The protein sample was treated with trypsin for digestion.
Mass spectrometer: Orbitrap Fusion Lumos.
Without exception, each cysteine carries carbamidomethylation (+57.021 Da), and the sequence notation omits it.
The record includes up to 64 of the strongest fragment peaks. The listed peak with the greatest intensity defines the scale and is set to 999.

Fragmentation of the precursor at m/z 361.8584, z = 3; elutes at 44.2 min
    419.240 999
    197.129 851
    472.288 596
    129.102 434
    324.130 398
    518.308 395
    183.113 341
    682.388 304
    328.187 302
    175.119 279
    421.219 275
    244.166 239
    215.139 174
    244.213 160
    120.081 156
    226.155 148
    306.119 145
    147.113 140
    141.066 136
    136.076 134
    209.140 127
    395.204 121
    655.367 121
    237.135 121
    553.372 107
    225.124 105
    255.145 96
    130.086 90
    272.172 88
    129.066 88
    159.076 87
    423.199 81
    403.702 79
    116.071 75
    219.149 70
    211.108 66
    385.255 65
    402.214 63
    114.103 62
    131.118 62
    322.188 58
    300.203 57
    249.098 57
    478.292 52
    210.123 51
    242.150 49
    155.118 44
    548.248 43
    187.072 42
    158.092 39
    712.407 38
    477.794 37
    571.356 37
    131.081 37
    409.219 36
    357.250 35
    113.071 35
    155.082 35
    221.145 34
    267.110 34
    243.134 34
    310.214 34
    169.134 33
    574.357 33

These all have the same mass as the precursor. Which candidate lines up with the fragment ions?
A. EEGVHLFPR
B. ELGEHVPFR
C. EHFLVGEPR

Result: B, ELGEHVPFR.

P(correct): 99%
Peak assignments:
419.240 y3+
324.130 int GEH
518.308 y4+
328.187 y5++
175.119 y1+
421.219 y7++
215.139 a2+
120.081 imm(F)
306.119 int GEH-H2O
655.367 y5+
225.124 b2-H2O+
423.199 int GEHV
402.214 y3-NH3+
322.188 y2+
210.123 y3++
548.248 b5-H2O+
158.092 y1-NH3+
243.134 b2+